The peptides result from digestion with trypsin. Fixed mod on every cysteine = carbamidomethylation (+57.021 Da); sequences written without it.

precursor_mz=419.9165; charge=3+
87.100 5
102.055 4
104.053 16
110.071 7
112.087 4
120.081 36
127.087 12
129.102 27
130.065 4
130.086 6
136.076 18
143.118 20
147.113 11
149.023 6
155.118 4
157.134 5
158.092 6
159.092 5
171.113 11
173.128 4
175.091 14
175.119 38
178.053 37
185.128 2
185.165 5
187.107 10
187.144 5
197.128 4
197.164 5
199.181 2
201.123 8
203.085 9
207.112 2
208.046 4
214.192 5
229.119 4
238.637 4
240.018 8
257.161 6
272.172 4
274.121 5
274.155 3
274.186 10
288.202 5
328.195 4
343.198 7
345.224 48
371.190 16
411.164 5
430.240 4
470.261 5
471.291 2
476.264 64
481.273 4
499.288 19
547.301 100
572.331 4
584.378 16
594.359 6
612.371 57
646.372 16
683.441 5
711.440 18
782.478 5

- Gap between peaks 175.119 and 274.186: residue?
  Between the peaks lies a gap of 99.067, matching valine (V), for which the residue mass is 99.068.

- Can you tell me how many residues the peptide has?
  12 amino acid residues.

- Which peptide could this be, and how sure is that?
  KIAEGLVAMAVR (firm, 99%)

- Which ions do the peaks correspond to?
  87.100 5 ?
102.055 4 imm E
104.053 16 imm M
110.071 7 ?
112.087 4 imm R-NH3
120.081 36 ?
127.087 12 ?
129.102 27 ?
130.065 4 ?
130.086 6 ?
136.076 18 ?
143.118 20 int(GL-CO)
147.113 11 ?
149.023 6 ?
155.118 4 ?
157.134 5 int(IA-CO)
158.092 6 y1-NH3+
159.092 5 ?
171.113 11 int(GL)
173.128 4 ?
175.091 14 int(AM-CO)
175.119 38 y1+
178.053 37 ?
185.128 2 int(IA)
185.165 5 ?
187.107 10 ?
187.144 5 ?
197.128 4 ?
197.164 5 ?
199.181 2 ?
201.123 8 ?
203.085 9 int(AM)
207.112 2 ?
208.046 4 ?
214.192 5 a2+
229.119 4 ?
238.637 4 y4++
240.018 8 ?
257.161 6 y2-NH3+
272.172 4 ?
274.121 5 int(AMA)
274.155 3 y5++
274.186 10 y2+
288.202 5 ?
328.195 4 y3-NH3+
343.198 7 ?
345.224 48 y3+
371.190 16 int(IAEG)
411.164 5 ?
430.240 4 ?
470.261 5 ?
471.291 2 a5+
476.264 64 y4+
481.273 4 b5-H2O+
499.288 19 b5+
547.301 100 y5+
572.331 4 ?
584.378 16 a6+
594.359 6 b6-H2O+
612.371 57 b6+
646.372 16 y6+
683.441 5 a7+
711.440 18 b7+
782.478 5 b8+

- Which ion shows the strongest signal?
  Ion y5+ is the peak at m/z 547.301: the last 5 residues (AMAVR), charge 1+.